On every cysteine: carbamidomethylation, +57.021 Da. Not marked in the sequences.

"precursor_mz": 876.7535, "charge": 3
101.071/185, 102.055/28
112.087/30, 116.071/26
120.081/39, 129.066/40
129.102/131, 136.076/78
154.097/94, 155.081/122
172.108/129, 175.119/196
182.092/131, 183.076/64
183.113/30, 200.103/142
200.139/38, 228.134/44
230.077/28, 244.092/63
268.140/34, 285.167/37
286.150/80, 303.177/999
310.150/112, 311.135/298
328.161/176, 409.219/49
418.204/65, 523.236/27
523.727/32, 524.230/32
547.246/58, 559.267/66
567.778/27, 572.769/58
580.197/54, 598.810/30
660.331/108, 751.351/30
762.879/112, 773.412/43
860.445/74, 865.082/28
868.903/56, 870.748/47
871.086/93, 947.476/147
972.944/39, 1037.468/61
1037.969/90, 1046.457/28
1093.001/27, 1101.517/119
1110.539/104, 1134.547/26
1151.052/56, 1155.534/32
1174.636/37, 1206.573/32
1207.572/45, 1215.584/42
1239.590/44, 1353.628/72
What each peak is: 175.119 (y1 +R) | 303.177 (y2 +Q) | 418.204 (y3 +D) | 547.246 (y4 +E) | 660.331 (y5 +L) | 773.412 (y6 +I) | 860.445 (y7 +S) | 947.476 (y8 +S) | 1110.539 (y9 +Y) | 1239.590 (y10 +E) | 1353.628 (y11 +N) | 972.944 (y16++) | 1037.468 (y17++ +E) | 1101.517 (y18++ +K) | 1151.052 (y19++ +V) | 200.103 (b2 +QA) | 328.161 (b3 +Q) | 285.167 (y2-H2O) | 286.150 (y2-NH3) | 1093.001 (y18-NH3++) | 1206.573 (y20-NH3++) | 182.092 (b2-H2O) | 183.076 (b2-NH3) | 310.150 (b3-H2O) | 311.135 (b3-NH3) | 409.219 (b4-H2O) | 1046.457 (b9-NH3) | 523.236 (b9-H2O++) | 523.727 (b9-NH3++) | 572.769 (b10-H2O++) | 751.351 (b13-NH3++) | 101.071 (a1) | 172.108 (a2) | 870.748 (precursor-H2O+++) | 871.086 (precursor-NH3+++) | 200.139 (int. QV-CO) | 228.134 (int. QV) | 244.092 (int. EN) | 102.055 (immonium E) | 112.087 (immonium R-NH3) | 136.076 (immonium Y) | 524.230 (b9-NH3++ 13C) | 1037.969 (y17++ 13C)
Matches:
1) QAQVKENENVINEYSSILEDQR, carrying a sodium ion in place of a proton (+21.982 Da) at an undetermined site, probability 90%
Protein's organism: Mus musculus; Observed mass: 2627.239 Da

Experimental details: Sample from Mus musculus. Experimental condition: strain: CD1; material: plasma; extract: heparin-bound fraction; health: normal pancreas. Enzymatic digestion was performed using trypsin. Measurements were performed with Q Exactive as the instrument.